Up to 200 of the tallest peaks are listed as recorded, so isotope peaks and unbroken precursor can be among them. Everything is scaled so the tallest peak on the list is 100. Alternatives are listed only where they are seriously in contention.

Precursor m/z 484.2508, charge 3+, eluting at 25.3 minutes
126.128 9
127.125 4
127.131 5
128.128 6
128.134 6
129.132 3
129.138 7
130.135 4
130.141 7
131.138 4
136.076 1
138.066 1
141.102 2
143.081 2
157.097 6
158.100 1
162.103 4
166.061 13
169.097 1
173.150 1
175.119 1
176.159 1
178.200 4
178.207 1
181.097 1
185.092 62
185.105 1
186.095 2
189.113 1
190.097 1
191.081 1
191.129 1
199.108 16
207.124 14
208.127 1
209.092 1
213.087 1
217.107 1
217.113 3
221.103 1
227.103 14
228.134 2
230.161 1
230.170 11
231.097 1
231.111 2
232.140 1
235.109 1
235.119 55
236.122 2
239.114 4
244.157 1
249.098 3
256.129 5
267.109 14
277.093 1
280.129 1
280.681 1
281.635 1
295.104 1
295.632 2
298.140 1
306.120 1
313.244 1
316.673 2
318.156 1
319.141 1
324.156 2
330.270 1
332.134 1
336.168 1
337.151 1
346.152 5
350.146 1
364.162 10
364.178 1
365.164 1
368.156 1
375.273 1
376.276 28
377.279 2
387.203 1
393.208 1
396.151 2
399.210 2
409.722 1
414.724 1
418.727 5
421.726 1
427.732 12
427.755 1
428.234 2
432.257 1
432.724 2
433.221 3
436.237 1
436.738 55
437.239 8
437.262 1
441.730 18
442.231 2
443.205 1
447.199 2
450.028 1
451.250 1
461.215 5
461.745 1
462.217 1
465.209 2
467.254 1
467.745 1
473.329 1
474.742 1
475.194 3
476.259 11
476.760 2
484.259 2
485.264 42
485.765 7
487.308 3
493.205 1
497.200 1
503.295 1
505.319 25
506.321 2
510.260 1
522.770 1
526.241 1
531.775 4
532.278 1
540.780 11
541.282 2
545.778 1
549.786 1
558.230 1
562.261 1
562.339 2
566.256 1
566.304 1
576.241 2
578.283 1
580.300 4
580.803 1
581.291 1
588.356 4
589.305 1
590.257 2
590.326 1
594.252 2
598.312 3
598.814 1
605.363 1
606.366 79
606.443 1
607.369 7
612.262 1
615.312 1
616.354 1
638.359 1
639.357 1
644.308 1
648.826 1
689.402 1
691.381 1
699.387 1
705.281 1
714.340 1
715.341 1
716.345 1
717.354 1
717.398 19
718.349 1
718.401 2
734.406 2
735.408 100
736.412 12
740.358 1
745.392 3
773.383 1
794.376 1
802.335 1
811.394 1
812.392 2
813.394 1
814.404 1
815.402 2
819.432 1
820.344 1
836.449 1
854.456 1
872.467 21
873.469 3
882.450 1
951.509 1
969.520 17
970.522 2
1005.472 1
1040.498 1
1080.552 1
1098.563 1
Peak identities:
376.276 → y1 +K[TMT6plex]
505.319 → y2 +E
606.366 → y3 +T
735.408 → y4 +E
872.467 → y5 +H
436.738 → y5++
969.520 → y6 +P
1098.563 → y7 +E
549.786 → y7++
598.312 → y8++ +P
399.210 → y8+++
185.092 → b2 +[Acetyl]-AA
256.129 → b3 +A
487.308 → y2-H2O
244.157 → y2-H2O++
588.356 → y3-H2O
717.398 → y4-H2O
854.456 → y5-H2O
427.732 → y5-H2O++
951.509 → y6-H2O
476.259 → y6-H2O++
1080.552 → y7-H2O
540.780 → y7-H2O++
589.305 → y8-H2O++
157.097 → a2
228.134 → a3
141.102 → int AP-CO
143.081 → int AA
169.097 → int AP
199.108 → int PE-CO
207.124 → int PH-CO
209.092 → int PE-H2O
213.087 → int ET-H2O
227.103 → int PE
231.097 → int ET
235.119 → int PH
239.114 → int HE-CO
249.098 → int HE-H2O
267.109 → int HE
280.129 → int APE-H2O
298.140 → int APE
324.156 → int PEP
346.152 → int EPH-H2O
350.146 → int HET-H2O
364.162 → int EPH
368.156 → int HET
461.215 → int PEPH
465.209 → int PHET
493.205 → int EPHE
497.200 → int HETE
590.257 → int PEPHE
594.252 → int PHETE
230.170 → intact tag
126.128 → reporter
127.125 → reporter
127.131 → reporter
128.128 → reporter
128.134 → reporter
129.132 → reporter
129.138 → reporter
130.135 → reporter
130.141 → reporter
131.138 → reporter
158.100 → a2 isotope
186.095 → b2 isotope
208.127 → int PH-CO isotope
236.122 → int PH isotope
365.164 → int EPH isotope
377.279 → y1 isotope
428.234 → y5-H2O++ isotope
437.239 → y5++ isotope
462.217 → int PEPH isotope
476.760 → y6-H2O++ isotope
506.321 → y2 isotope
541.282 → y7-H2O++ isotope
598.814 → y8++ isotope
607.369 → y3 isotope
718.401 → y4-H2O isotope
736.412 → y4 isotope
873.469 → y5 isotope
970.522 → y6 isotope
Top hit: [Acetyl]-AAAPEPHETEK[TMT6plex] (very strong, 99%)
Modified residues: acetylation on the N-terminus and a TMT 6/10/11-plex tag on K11; Formula: C60[13C]4H100N15[15N]O22; Explained intensity: 79%; Protein's organism: Mus musculus; Precursor neutral mass: 1449.731 Da
Likely co-fragmented peptide: [TMT6plex]-RMDASASAASVR, charge 3, m/z 484.26; its peaks: y1 175.119, y4 432.257, y5 503.295, y6 590.326, y9 819.432

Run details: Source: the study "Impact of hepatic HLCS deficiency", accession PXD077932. Derived from Mus musculus. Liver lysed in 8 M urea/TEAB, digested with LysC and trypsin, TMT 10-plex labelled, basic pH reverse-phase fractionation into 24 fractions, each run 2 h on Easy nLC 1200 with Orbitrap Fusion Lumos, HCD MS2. Conditions of this sample: run type: fraction series; material: liver; genotype: Hlcs floxed; time: 24 h fasted; tmt mix: eGFP-injected control and iCre-injected Hlcs liver knockout; fraction: 22. The digestion used trypsin. Mass spectrometer: Orbitrap Fusion Lumos. Fragmentation method: HCD.